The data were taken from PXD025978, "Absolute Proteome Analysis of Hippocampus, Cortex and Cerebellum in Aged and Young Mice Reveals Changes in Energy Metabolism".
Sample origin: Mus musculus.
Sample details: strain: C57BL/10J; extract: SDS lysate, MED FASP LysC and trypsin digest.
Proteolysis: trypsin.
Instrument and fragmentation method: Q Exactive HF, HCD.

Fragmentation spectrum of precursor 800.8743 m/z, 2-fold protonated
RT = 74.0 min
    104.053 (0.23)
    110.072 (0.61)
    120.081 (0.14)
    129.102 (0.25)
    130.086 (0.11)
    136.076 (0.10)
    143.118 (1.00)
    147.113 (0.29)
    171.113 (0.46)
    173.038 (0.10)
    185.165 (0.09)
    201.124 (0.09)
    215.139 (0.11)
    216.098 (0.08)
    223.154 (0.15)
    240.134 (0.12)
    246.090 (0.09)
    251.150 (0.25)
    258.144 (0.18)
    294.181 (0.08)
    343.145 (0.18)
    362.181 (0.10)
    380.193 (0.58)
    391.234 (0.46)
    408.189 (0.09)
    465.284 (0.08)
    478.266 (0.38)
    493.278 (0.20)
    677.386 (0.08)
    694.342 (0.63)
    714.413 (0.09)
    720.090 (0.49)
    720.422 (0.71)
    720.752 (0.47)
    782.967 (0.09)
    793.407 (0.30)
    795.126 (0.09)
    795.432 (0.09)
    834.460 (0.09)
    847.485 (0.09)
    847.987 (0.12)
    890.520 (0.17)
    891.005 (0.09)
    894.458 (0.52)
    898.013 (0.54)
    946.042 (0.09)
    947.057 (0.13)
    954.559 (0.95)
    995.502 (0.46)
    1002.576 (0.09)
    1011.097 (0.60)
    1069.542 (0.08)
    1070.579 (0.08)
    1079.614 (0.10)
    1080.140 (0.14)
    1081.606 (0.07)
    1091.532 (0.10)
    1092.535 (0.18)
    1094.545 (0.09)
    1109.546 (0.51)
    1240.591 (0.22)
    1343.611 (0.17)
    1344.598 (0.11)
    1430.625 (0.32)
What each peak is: 147.113: y1 +K; 294.181: y2 +F; 391.234: y3 +P; 478.266: y4 +S; 694.342: y6 +SE; 793.407: y7 +V; 894.458: y8 +T; 995.502: y9 +T; 1109.546: y10 +N; 1240.591: y11 +M; 1343.611: y12 +C; 1430.625: y13 +S; 171.113: b2 +GI; 258.144: b3 +S; 129.102: y1-H2O; 130.086: y1-NH3; 1091.532: y10-H2O; 240.134: b3-H2O; 343.145: b4-H2O; 143.118: a2; 201.124: IS internal; 216.098: NT internal; 246.090: MN internal; 104.053: imm M; 120.081: imm F
Candidate: GISCMNTTVSESPFK - 0.99
Mods: none
Monoisotopic mass: 1599.7273 Da
Error: +4.2 ppm
Matched intensity: 47%
Bonds covered: 12 of 14
Protein: Inorganic pyrophosphatase (Ppa1, Q9D819)
Position in protein: 239-253
Precursor neutral mass: 1599.734 Da
Stretches of unproven order: G1-I2, S10-E11